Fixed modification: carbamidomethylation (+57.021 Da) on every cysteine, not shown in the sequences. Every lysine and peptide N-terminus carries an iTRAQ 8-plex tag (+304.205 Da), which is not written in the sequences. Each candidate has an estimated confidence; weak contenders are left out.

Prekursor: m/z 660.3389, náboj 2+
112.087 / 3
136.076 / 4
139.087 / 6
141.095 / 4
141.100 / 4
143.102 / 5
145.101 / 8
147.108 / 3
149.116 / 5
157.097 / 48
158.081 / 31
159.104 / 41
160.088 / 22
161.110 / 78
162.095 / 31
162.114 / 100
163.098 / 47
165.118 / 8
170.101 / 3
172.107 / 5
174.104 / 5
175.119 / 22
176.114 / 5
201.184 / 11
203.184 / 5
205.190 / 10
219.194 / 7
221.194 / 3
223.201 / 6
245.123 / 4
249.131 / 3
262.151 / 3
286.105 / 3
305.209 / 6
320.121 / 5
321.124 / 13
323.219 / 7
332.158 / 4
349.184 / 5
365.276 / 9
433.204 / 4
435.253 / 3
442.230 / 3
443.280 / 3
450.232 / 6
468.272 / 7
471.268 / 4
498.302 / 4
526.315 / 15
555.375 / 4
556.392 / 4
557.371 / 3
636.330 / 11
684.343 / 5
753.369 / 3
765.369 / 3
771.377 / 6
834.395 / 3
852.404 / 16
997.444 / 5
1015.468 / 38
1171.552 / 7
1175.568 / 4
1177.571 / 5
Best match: YSQ(deam)SVTSSR, probability 0.90
Elemental formula: C48[13C]7H90N15[15N]O21 | Calculated mass: 1318.6672 Da | Cleavages seen: 8 of 8 | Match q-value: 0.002 | From protein: KOW domain-containing protein (PTTT1_LOCUS48903, A0A8J9TMB3) | Residues whose order the peaks leave open: none
Fragment annotation:
175.119: y1
262.151: y2
349.184: y3
450.232: y4
636.330: y6
765.369: y7
852.404: y8
468.272: b1
684.343: b3
771.377: b4
245.123: y2-NH3
332.158: y3-NH3
433.204: y4-NH3
834.395: y8-H2O
753.369: b4-H2O
112.087: R-NH3 immonium
136.076: Y immonium

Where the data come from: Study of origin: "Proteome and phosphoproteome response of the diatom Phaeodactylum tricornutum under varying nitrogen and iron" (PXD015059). This sample is of Phaeodactylum tricornutum origin. Sample details: material: cells. Digest: trypsin. The mass spectrometer used for acquisition was LTQ Orbitrap Velos.